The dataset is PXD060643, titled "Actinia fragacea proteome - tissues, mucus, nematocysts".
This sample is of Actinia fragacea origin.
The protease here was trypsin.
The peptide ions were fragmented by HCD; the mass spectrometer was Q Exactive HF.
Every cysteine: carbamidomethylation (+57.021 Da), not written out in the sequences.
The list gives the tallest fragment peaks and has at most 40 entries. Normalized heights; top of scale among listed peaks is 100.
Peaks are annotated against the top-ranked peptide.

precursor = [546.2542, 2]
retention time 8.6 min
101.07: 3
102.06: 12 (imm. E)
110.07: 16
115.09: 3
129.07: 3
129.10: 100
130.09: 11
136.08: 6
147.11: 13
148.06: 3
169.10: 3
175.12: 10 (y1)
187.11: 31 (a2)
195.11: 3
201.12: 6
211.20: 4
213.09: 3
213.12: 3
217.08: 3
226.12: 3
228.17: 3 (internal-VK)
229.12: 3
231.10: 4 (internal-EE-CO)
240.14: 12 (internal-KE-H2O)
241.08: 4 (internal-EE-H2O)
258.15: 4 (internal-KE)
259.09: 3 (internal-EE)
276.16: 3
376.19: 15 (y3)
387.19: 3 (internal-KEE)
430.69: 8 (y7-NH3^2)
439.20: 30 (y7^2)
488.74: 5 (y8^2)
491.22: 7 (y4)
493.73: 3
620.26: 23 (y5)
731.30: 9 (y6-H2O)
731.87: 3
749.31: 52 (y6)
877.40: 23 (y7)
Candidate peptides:
1. DVKEEDSNR - almost certain
Mass error: +4.4 ppm | Cleavages seen: 7 of 8 | Precursor neutral mass: 1090.494 Da | Termini: one end was not made by the enzyme